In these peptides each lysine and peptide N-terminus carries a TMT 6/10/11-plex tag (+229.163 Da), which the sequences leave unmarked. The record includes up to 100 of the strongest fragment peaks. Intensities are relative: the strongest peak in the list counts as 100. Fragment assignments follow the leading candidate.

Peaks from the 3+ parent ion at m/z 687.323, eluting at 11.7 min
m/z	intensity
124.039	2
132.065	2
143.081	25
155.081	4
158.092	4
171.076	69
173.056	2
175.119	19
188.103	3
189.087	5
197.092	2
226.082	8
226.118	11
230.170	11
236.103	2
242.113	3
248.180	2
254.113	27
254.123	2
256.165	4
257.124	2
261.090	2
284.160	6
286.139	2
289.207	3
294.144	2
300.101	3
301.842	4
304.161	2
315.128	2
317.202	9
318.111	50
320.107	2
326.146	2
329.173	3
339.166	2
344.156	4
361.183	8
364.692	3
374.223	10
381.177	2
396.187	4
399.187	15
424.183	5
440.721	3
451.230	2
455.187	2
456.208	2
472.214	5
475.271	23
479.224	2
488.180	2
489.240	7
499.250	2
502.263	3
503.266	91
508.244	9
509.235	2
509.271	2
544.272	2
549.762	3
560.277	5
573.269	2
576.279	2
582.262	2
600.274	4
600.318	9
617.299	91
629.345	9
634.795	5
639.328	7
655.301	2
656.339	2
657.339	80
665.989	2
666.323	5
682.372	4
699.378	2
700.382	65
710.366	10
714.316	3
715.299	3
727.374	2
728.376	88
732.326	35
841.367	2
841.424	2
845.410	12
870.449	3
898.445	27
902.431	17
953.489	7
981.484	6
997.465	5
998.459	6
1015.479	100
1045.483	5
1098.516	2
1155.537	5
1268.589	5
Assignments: P[Oxidation]G-CO internal 143.081; PG internal 155.081; y1-NH3 158.092; P[Oxidation]G internal 171.076; DG internal 173.056; y1 175.119; PGA internal 226.118; tag ion 230.170; GAP[Oxidation] internal 242.113; GAQ internal 257.124; M[Oxidation]P[Oxidation] internal 261.090; P[Oxidation]GL internal 284.160; GLD internal 286.139; a1 289.207; y2 304.161; QGE internal 315.128; b1 317.202; P[Oxidation]GM[Oxidation] internal 318.111; PGAP[Oxidation] internal 339.166; y3-NH3 344.156; y3 361.183; b2 374.223; PGAP[Oxidation]G internal 396.187; P[Oxidation]GLD internal 399.187; P[Oxidation]GLDG internal 456.208; y4-NH3 472.214; a3 475.271; P[Oxidation]GM[Oxidation]P[Oxidation]G internal 488.180; y4 489.240; b3 503.266; y10++ 508.244; y5 560.277; y6-NH3 600.274; b4 600.318; y6 617.299; a5 629.345; b5-H2O 639.328; b5 657.339; parent-CH4SO+++ 665.989; a6 700.382; b6-H2O 710.366; y7-H2O 714.316; y7-NH3 715.299; b6 728.376; y7 732.326; b7 841.424; y8 845.410; a8 870.449; b8 898.445; y9 902.431; b9-CH4SO 981.484; y10-H2O 997.465; y10-NH3 998.459; y10 1015.479; b9 1045.483; y11-CH4SO 1098.516; y12-CH4SO 1155.537; y13-CH4SO 1268.589
Matches: {"SGEPGAP[Oxidation]GM[Oxidation]P[Oxidation]GLDGAQGER": "good, 90%"}
Chemical formula: C80[13C]4H135N24[15N]O33S; Theoretical neutral mass: 2058.9479 Da; Matched intensity: 88%; Bonds covered: 18 of 18; Protein: Type I collagen (A0A3G1ZIU1); Position in protein: 855-873; Neutral mass: 2058.947 Da

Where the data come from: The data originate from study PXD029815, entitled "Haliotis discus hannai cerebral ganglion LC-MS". Organism of origin: Haliotis discus hannai. The peptides come from proteins digested with trypsin. Which instrument and fragmentation? LTQ FT and HCD.